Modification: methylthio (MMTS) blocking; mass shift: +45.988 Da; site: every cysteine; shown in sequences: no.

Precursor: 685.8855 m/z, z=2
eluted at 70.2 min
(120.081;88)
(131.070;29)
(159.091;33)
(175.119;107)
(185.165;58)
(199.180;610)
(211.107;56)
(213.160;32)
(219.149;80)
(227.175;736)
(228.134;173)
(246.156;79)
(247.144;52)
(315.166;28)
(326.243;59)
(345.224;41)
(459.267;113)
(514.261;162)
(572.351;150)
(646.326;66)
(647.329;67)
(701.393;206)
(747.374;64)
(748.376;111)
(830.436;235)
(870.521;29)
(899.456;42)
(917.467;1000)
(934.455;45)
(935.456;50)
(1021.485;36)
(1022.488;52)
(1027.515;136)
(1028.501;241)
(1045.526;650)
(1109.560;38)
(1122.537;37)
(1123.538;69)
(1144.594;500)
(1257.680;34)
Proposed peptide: LLVQSEELNVAR (high, 99%)
Calculated mass: 1369.7565 Da
Intensity explained: 84%
Precursor neutral mass: 1369.756 Da
Assigned peaks:
ion	m/z
y1	175.119
LV-CO internal	185.165
a2	199.180
LV internal	213.160
b2	227.175
VQ internal	228.134
y2	246.156
VQS internal	315.166
b3	326.243
y3	345.224
y4	459.267
y9-H2O²⁺	514.261
y5	572.351
y6	701.393
y7	830.436
y8-H2O	899.456
y8	917.467
y9-H2O	1027.515
y9-NH3	1028.501
y9	1045.526
y10	1144.594
y11	1257.680

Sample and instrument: The origin of the sample is Marchantia polymorpha. Protease for the digest: trypsin. The mass spectrometer used was Orbitrap Exploris 480, with HCD as the fragmentation method.